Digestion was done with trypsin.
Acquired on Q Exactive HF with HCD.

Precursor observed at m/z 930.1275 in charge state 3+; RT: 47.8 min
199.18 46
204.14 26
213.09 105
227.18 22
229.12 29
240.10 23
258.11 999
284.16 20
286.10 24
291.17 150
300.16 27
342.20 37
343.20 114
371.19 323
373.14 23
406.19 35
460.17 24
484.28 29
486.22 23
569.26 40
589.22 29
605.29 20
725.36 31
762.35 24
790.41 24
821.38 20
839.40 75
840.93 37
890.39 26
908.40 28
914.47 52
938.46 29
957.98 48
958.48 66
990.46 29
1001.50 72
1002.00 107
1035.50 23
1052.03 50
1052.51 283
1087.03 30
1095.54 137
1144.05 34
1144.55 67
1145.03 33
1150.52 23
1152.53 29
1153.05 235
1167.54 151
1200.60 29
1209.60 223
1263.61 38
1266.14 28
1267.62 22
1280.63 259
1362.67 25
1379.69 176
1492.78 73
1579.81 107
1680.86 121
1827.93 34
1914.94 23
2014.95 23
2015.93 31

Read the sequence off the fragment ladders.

The precursor at m/z 930.1275, charge 3+, has a neutral mass of 2787.361 Da.

y series read C-terminus first; origin at water plus a proton (19.018):
y2 204.14: +185.12 = a gap that fits G + K (order open)
y3 291.17: +87.03 = S
y4 406.19: +115.02 = D
y5 569.26: +163.07 = Y
y6 725.36: +156.10 = R
y7 839.40: +114.04 = N
y8 938.46: +99.06 = V
y9 1052.51: +114.05 = N
y10 1167.54: +115.03 = D
y11 1280.63: +113.09 = L/I
y12 1379.69: +99.06 = V
y13 1492.78: +113.09 = L/I
y14 1579.81: +87.03 = S
y15 1680.86: +101.05 = T
y16 1827.93: +147.07 = F
y17 1914.94: +87.01 = S
Last y ion to MH+: 873.43 = an unresolved gap

b series read N-terminus first; origin at a proton (1.007):
b? 258.11: +257.10 = a gap that fits A + W, or C(+57.02) + P, or E + Q (order open)
b? 371.19: +113.08 = L/I
b? 484.28: +113.09 = L/I

b 484.28 plus y 1914.94 differs from the neutral mass plus two protons by 390.16 = an unresolved gap

From these steps alone: (257.10 Da)LL(390.16 Da)SFTSLVLDNVNRYDS(185.12 Da). Each L may be isoleucine.

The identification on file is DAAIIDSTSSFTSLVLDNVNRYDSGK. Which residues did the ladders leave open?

Gap 257.10 -> DAA (257.101)
Gap 390.16 -> DSTS (390.139)
Gap 185.12 -> GK (185.116)
Peptide mass: 2787.356 Da (calculated).

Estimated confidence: confident
Annotation: internal II-CO at 199.18, y2+ at 204.14, internal II at 227.18, internal ID at 229.12, b3-H2O+ at 240.10, b3+ at 258.11, y3+ at 291.17, internal IID at 342.20, a4+ at 343.20, b4+ at 371.19, y4+ at 406.19, b5+ at 484.28, y5+ at 569.26, y6+ at 725.36, y14++ at 790.41, y7+ at 839.40, y15++ at 840.93, y16++ at 914.47, y8+ at 938.46, y17++ at 957.98, y17++ M+1 at 958.48, y18++ at 1001.50, y18++ M+1 at 1002.00, y19++ at 1052.03, y9+ at 1052.51, y20-NH3++ at 1087.03, y20++ at 1095.54, y21-H2O++ at 1144.05, y21-NH3++ at 1144.55, y10-NH3+ at 1150.52, y21++ at 1153.05, y10+ at 1167.54, y22-H2O++ at 1200.60, y22++ at 1209.60, y11-NH3+ at 1263.61, y23++ at 1266.14, y11+ at 1280.63, y12-NH3+ at 1362.67, y12+ at 1379.69, y13+ at 1492.78, y14+ at 1579.81, y15+ at 1680.86, y16+ at 1827.93, y17+ at 1914.94